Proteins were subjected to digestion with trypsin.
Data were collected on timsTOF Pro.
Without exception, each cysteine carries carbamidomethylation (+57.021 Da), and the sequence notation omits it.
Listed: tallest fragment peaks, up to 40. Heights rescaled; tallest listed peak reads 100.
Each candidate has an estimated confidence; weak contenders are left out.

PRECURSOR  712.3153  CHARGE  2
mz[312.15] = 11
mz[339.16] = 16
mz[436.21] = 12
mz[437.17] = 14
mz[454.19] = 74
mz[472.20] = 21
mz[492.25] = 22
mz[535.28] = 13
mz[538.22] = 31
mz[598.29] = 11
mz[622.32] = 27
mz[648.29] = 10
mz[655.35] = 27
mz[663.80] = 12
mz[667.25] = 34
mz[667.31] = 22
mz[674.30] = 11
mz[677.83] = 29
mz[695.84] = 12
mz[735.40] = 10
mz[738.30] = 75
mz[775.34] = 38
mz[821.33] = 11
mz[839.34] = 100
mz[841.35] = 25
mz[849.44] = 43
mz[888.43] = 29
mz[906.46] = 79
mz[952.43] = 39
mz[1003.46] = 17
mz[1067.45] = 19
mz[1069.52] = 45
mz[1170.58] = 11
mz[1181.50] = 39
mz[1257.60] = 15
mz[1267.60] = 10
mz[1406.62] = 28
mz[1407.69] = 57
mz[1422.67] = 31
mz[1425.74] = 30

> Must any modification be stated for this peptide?
Affirmative: oxidation on M9.

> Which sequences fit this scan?
ELNDLTAEM[Oxidation]EDK
Reliability: 99%

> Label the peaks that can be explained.
m/z 339.16: b3-H2O
m/z 454.19: b4-H2O
m/z 472.20: b4
m/z 538.22: y4
m/z 667.25: y5
m/z 674.30: y6-CH4SO
m/z 738.30: y6
m/z 775.34: y7-CH4SO
m/z 821.33: y7-H2O
m/z 839.34: y7
m/z 888.43: y8-CH4SO
m/z 952.43: y8
m/z 1067.45: y9
m/z 1181.50: y10

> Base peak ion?
The ion at m/z 839.34 is y7, corresponding to the last 7 residues (TAEMEDK), charge 1+.

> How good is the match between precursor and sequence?
Since the calculated m/z is 712.3165, the error works out to -1.7 ppm.